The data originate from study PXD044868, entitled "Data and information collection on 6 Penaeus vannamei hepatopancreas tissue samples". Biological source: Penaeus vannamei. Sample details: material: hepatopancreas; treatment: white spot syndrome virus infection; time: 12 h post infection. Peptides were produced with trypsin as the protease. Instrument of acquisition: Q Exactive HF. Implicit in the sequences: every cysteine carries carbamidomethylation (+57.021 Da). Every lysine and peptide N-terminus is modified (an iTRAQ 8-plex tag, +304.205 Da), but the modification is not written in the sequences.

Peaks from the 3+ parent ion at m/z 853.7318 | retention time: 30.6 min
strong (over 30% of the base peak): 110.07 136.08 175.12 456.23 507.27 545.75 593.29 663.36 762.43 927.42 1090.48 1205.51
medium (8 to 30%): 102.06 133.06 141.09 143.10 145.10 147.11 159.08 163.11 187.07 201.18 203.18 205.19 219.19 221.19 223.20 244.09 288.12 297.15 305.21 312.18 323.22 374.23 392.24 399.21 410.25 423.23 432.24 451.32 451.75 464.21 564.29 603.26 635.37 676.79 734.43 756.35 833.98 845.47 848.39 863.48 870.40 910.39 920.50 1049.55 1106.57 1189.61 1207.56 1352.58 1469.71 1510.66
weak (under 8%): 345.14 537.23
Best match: SN[Deamidated]GVVTGEGTFDYGNYHGSHR (99%)
Molecular formula: C103[13C]7H159N32[15N]O38
Mass error: +0.3 ppm
Cleavages seen: 20 of 20
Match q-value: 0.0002
Observed mass: 2558.174 Da
Residues whose order the peaks leave open: none
Ion assignments:
m/z 102.06: imm. E
m/z 110.07: imm. H
m/z 136.08: imm. Y
m/z 159.08: int. TG
m/z 175.12: y1
m/z 187.07: int. GE
m/z 244.09: int. GEG
m/z 297.15: y5(2+)
m/z 312.18: y2
m/z 345.14: int. TGEG
m/z 392.24: b1
m/z 399.21: y3
m/z 456.23: y4
m/z 464.21: y8(2+)
m/z 507.27: b2
m/z 537.23: y9-NH3(2+)
m/z 545.75: y9(2+)
m/z 564.29: b3
m/z 593.29: y5
m/z 603.26: y10(2+)
m/z 635.37: a4
m/z 663.36: b4
m/z 676.79: y11(2+)
m/z 734.43: a5
m/z 756.35: y6
m/z 762.43: b5
m/z 845.47: b6-H2O
m/z 863.48: b6
m/z 870.40: y7
m/z 910.39: y8-NH3
m/z 920.50: b7
m/z 927.42: y8
m/z 1049.55: b8
m/z 1090.48: y9
m/z 1106.57: b9
m/z 1189.61: b10-H2O
m/z 1205.51: y10
m/z 1352.58: y11
m/z 1469.71: b12
m/z 1510.66: y13